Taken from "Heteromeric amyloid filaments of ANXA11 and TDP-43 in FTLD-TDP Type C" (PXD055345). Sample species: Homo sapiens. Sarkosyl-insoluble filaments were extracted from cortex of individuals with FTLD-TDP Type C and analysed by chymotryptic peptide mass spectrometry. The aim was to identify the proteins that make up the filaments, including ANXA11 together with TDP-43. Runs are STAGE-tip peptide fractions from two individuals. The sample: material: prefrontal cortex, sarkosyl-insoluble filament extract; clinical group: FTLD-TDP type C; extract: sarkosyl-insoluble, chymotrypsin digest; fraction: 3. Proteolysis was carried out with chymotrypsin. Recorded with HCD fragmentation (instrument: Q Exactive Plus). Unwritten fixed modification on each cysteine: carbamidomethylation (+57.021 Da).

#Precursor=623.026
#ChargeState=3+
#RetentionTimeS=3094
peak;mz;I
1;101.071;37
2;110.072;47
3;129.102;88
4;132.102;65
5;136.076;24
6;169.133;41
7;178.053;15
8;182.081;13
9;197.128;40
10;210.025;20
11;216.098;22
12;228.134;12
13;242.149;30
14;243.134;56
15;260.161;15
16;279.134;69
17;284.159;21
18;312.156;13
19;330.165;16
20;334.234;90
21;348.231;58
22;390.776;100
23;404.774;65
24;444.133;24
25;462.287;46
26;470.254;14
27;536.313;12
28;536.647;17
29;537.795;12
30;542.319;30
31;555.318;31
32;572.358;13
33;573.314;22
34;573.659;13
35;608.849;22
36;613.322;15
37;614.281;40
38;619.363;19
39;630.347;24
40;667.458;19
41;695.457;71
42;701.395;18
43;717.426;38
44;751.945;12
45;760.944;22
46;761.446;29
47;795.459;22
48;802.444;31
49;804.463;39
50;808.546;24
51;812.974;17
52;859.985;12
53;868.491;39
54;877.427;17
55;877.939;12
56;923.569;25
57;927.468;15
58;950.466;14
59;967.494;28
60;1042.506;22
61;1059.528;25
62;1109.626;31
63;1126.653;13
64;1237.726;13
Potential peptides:
  IKRTPVIDADKPVSSQL (very strong, 99%)
Elemental formula: C82H143N23O26; Theoretical neutral mass: 1866.0575 Da; Intensity explained: 55%; Bond coverage: 9 of 16; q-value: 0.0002; Source protein: Cytoplasmic dynein 1 heavy chain 1 (DYNC1H1, Q14204); Protein positions: 119-135; Organism: Homo sapiens; Precursor neutral mass: 1866.056 Da
Identified fragments: 695.457: b6, 132.102: y1, 404.774: b7^2, 348.231: b6^2, 243.134: y2-NH3, 462.287: b8^2, 169.133: PV-CO internal, 197.128: PV internal, 868.491: b16^2, 804.463: b15^2, 717.426: b13^2, 101.071: Imm-Q, 1109.626: b10, 555.318: b10^2, 242.149: y2-H2O, 761.446: b14^2 13C, 1059.528: y10, 923.569: b8, 808.546: b7, 630.347: y6, 760.944: b14^2, 216.098: SQ internal, 795.459: b15-H2O^2, 1042.506: y10-NH3, 284.159: PVS internal, 667.458: a6, 619.363: b11^2, 330.165: y3-NH3, 927.468: y9-NH3, 613.322: y6-NH3, 260.161: y2, 1237.726: b11, 859.985: b16-NH3^2, 751.945: b14-H2O^2